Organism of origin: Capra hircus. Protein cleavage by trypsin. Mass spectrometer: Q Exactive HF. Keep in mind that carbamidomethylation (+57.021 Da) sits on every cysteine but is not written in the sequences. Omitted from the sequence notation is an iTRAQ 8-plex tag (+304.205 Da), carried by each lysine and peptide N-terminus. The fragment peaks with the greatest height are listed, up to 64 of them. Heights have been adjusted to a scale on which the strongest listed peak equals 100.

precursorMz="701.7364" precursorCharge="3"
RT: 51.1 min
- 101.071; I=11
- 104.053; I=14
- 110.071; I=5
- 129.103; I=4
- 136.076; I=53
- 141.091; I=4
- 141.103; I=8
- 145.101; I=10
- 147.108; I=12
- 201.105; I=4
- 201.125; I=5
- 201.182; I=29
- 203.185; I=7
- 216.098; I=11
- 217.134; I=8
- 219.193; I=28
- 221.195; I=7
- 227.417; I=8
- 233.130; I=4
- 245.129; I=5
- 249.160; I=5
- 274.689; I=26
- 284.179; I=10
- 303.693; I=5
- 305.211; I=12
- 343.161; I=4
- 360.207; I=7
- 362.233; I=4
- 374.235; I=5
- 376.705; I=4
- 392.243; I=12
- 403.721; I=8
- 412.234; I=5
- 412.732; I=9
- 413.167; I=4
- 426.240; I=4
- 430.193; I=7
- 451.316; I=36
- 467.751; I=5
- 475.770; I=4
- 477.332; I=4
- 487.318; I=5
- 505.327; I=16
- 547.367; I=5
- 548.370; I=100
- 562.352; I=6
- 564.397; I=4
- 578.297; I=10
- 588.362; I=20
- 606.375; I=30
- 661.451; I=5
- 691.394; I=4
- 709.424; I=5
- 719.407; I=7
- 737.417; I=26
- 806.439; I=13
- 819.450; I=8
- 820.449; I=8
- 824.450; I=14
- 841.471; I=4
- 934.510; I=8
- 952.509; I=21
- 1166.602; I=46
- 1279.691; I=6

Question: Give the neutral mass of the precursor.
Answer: 2102.187 Da [(m/z − 1.00728) × 3].

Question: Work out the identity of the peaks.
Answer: {"y1 +K": 451.32, "y2 +P": 548.37, "y2(2+)": 274.69, "y3 +I": 661.45, "b1 +S": 392.24, "b2 +L": 505.33, "b3 +T": 606.38, "b4 +M": 737.42, "b5 +S": 824.45, "b6 +Q": 952.51, "b8 +VD": 1166.60, "b9 +L": 1279.69, "b2-H2O": 487.32, "b3-H2O": 588.36, "b4-H2O": 719.41, "b5-H2O": 806.44, "a2": 477.33, "a4": 709.42, "int(SQ)": 216.10, "int(QVD)": 343.16, "int(SQVD)": 430.19, "immonium Q": 101.07, "immonium M": 104.05, "immonium Y": 136.08, "whole tag": 305.21}

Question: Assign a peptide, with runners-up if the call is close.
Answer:
1) SLTMSQVDLYIPK (prob. 99%)

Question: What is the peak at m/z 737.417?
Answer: m/z 737.417 = b4; the first 4 residues (SLTM), charge 1+.